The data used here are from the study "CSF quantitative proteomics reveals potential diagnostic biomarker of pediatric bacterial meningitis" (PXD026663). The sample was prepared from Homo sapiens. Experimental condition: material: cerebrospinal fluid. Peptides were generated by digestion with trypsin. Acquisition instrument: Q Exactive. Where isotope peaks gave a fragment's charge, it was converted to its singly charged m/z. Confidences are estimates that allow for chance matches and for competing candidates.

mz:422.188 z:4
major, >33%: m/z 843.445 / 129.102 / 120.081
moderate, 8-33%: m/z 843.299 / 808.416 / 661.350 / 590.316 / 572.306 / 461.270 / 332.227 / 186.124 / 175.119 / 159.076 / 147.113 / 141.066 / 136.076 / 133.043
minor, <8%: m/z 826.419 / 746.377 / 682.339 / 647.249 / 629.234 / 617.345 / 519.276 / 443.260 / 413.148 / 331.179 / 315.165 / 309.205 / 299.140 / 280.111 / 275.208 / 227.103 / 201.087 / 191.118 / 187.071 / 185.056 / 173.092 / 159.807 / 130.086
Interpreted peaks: immonium F at 120.081 | y1-H2O at 129.102 | y1-NH3 at 130.086 | immonium C(cam) at 133.043 | y1 at 147.113 | a2 at 159.076 | AE-CO internal at 173.092 | GK internal at 186.124 | b2 at 187.071 | AE internal at 201.087 | y2 at 275.208 | EGK internal at 315.165 | y6++ at 331.179 | y3 at 332.227 | y4-H2O at 443.260 | y4 at 461.270 | y5-H2O at 572.306 | y5 at 590.316 | y6 at 661.350 | y7 at 808.416
Candidate peptides:
* ADDK[+58.0055]ETC[+57.0215]FAEEGKK (70%)
* something unlisted (30%)
Neutral mass: 1684.723 Da